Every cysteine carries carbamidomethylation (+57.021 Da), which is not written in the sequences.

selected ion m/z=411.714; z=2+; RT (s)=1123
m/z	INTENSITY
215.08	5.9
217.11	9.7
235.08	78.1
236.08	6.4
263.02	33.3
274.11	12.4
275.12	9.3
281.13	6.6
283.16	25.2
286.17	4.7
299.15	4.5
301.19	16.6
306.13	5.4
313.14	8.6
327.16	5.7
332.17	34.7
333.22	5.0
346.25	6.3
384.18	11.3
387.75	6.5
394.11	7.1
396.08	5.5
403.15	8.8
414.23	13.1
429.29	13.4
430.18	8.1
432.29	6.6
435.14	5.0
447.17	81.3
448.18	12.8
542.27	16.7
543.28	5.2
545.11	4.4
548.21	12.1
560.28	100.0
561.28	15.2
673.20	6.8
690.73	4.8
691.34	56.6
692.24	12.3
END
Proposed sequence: MMIDGKK
Confidence: 0.99
Share of listed intensity explained: 70% | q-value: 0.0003 | From protein: Small ribosomal subunit protein uS7 (rpsG, P21469) | Species: Bacillus subtilis | Neutral mass: 821.413 Da | Stretches of unproven order: none
Assignments:
a2	235.08
b2	263.02
y2	275.12
y3	332.17
y6(2+)	346.25
y4-H2O	429.29
y4	447.17
y4 iso1	448.18
y5-H2O	542.27
b5	548.21
y5	560.28
y5 iso1	561.28
y6	691.34
y6 iso1	692.24

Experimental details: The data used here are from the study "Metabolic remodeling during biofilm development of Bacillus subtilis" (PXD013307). The sample analysed here came from Bacillus subtilis subsp. subtilis NCIB 3610 = ATCC 6051 = DSM 10. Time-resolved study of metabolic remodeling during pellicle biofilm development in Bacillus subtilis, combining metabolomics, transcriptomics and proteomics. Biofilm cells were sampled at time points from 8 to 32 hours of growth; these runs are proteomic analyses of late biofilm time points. Conditions of this sample: strain: NCIB 3610; material: pellicle biofilm cells; time: 28 h. The protease here was trypsin. Method used for fragmentation: HCD. MS2 resolution: low (0.5 m/z tolerance).